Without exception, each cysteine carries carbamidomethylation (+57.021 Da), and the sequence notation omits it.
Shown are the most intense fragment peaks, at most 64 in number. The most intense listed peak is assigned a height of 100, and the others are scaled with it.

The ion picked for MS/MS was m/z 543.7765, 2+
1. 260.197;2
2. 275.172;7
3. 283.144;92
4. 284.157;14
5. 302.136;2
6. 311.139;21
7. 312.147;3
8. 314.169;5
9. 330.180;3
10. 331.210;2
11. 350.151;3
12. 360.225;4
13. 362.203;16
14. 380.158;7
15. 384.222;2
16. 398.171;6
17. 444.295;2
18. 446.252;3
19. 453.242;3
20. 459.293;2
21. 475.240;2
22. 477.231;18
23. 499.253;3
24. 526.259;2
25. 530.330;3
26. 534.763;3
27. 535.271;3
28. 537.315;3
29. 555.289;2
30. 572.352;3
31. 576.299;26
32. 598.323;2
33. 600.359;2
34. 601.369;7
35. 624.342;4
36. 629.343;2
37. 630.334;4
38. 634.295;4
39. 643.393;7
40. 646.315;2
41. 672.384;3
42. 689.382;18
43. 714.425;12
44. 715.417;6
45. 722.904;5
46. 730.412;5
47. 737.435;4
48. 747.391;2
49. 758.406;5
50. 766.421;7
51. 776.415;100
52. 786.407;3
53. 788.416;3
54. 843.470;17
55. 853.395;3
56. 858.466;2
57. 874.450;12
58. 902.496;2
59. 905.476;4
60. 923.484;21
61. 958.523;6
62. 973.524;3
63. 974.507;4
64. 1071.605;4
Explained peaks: y3 +AGK = 275.172; y4 +S = 362.203; y5 +D = 477.231; y6 +V = 576.299; y7 +L = 689.382; y8 +S = 776.415; y9 +F = 923.484; b2 +YF = 311.139; b3 +S = 398.171; y8-H2O = 758.406; y9-H2O = 905.476; y9-H2O^2 = 453.242; b3-H2O = 380.158; a2 = 283.144; int(VDS) = 302.136
Top hit: YFSLVDSAGK
Certainty: 0.99
Modified residues: none
Elemental formula: C50H75N11O16
Monoisotopic mass: 1085.5393 Da
Precursor mass error: -0.8 ppm
Share of listed intensity explained: 62%
Backbone bonds with an ion: 7 of 9
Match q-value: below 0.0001
Species: Myxococcus xanthus
Stretches of unproven order: A8-K10

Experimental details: organism=Myxococcus xanthus DK 1622. Experimental condition: strain: DK1622 background; material: cells. Enzyme used for proteolysis: trypsin. Acquisition details: instrument Orbitrap Exploris 480, fragmentation HCD.